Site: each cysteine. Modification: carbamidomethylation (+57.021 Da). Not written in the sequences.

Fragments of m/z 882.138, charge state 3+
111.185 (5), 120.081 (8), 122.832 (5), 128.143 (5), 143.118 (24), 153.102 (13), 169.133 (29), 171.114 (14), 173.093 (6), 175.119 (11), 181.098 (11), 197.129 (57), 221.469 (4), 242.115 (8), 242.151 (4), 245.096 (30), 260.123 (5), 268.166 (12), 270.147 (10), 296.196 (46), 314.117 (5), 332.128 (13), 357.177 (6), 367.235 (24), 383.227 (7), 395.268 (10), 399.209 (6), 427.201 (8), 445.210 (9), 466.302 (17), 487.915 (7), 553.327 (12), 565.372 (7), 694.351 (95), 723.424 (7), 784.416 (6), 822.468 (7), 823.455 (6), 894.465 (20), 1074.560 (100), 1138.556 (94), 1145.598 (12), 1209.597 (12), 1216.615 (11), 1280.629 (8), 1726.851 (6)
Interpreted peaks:
| m/z | ion |
|---|---|
| 143.12 | a2 |
| 153.10 | b2-H2O |
| 169.13 | internal VP-CO |
| 171.11 | b2 |
| 173.09 | internal TA |
| 175.12 | y1 |
| 197.13 | internal VP |
| 242.12 | internal STA-H2O |
| 245.10 | internal PM[Oxidation] |
| 260.12 | internal STA |
| 268.17 | b3 |
| 270.15 | internal PTA |
| 296.20 | internal VPV |
| 314.12 | internal PM[Oxidation]S-H2O |
| 332.13 | internal PM[Oxidation]S |
| 357.18 | internal GTPT |
| 367.24 | b4 |
| 383.23 | internal PTAI |
| 395.27 | internal VPVV |
| 445.21 | internal PM[Oxidation]SL |
| 466.30 | b5 |
| 565.37 | b6 |
| 694.35 | y6 |
| 894.47 | y8 |
| 1074.56 | y10-CH4SO |
| 1138.56 | y10 |
| 1145.60 | y11-CH4SO |
| 1209.60 | y11 |
| 1280.63 | y12 |
Candidate: AVPVVVGTPTAISTAAAPM[Oxidation]SLPASTYR (0.90)
Modifications: oxidation on M19
Monoisotopic mass: 2643.3942 Da
Bonds covered: 11 of 26
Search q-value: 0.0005
Observed mass: 2643.392 Da
Stretches of unproven order: A1-V2, G7-A15, P18-M19, S20-L21, P22-Y26

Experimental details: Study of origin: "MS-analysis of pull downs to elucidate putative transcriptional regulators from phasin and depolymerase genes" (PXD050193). Organism(s): Cupriavidus necator H16. Sample details: strain: Re2058/pCB113 (derived from H16); material: promoter pull-down eluate from crude protein extract; medium: mineral salts medium with canola oil and urea; treatment: promoter DNA pull-down. Proteins were cut into peptides with trypsin. Analysis was carried out on Q Exactive HF. Note that fragments of known charge are reported as if singly charged.